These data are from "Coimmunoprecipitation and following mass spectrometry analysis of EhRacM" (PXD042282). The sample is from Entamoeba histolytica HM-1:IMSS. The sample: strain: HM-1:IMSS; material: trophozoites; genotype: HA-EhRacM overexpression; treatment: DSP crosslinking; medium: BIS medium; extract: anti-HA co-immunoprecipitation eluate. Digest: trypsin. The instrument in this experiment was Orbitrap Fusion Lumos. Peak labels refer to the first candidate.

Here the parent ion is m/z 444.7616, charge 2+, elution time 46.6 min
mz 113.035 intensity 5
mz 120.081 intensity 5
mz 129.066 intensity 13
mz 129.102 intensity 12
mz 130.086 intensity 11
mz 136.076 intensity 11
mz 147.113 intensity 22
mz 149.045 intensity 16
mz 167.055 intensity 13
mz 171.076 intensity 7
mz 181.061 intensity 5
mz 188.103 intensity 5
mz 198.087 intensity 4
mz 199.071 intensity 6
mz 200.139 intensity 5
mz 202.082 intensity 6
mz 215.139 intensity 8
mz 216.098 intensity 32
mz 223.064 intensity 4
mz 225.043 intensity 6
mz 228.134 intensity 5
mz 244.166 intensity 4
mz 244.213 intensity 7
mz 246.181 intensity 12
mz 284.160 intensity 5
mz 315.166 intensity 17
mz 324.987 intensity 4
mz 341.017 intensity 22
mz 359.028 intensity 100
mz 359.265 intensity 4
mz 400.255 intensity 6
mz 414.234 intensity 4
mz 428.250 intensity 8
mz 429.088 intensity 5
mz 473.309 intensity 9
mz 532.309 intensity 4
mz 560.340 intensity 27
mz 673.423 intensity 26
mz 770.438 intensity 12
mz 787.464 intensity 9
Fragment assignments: y1 (147.11); y2 (246.18); y3 (359.27); y4 (473.31); y5 (560.34); y6 (673.42); y7 (787.46); b2 (216.10); y1-H2O (129.10); y1-NH3 (130.09); y7-NH3 (770.44); b2-H2O (198.09); b2-NH3 (199.07); a2 (188.10); internal NLS (315.17); internal SNLV (414.23); internal LSNL (428.25)
Sequence: TNLSNLVK (high)
Modifications: none | Theoretical neutral mass: 887.5076 Da | Precursor mass error: +1.1 ppm | Share of listed intensity explained: 45% | Cleavages seen: 7 of 7 | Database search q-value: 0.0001 | Organism: Entamoeba histolytica | Precursor neutral mass: 887.509 Da | Order taken from the database: none